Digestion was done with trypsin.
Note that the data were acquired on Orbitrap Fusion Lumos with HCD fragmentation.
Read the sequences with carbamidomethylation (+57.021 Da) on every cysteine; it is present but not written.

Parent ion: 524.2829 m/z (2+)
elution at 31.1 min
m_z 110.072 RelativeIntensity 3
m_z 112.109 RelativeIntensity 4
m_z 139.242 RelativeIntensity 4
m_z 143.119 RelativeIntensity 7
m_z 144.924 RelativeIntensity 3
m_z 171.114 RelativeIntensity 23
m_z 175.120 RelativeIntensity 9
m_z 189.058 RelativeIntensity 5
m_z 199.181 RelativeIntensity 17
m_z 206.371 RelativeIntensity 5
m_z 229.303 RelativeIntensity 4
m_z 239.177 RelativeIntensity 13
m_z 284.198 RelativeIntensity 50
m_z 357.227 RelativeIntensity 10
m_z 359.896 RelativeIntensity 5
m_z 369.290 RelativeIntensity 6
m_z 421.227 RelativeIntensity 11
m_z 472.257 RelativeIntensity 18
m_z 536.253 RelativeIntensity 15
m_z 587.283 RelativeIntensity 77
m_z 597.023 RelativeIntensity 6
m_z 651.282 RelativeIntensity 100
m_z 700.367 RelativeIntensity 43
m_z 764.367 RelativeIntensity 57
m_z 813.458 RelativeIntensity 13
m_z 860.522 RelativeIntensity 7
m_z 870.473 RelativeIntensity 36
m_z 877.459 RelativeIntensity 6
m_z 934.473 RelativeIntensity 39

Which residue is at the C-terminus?
The residue is arginine (R).

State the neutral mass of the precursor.
Mass (neutral) 1046.551 Da, computed as (m/z − 1.00728) × 2.

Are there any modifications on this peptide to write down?
Yes, as follows: deamidation on N5 and oxidation on M7.

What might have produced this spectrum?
{"IGLIN(deam)DM(ox)VR": "high"}

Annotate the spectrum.
y5	651.282
y5-64	587.283
y6	764.367
b3	284.198
y6-64	700.367
y8	934.473
y8-64	870.473
b2	171.114
y4-64	472.257
y4	536.253
y7-64	813.458
y3	421.227
y3-64	357.227
y1	175.120
a2	143.119
y7	877.459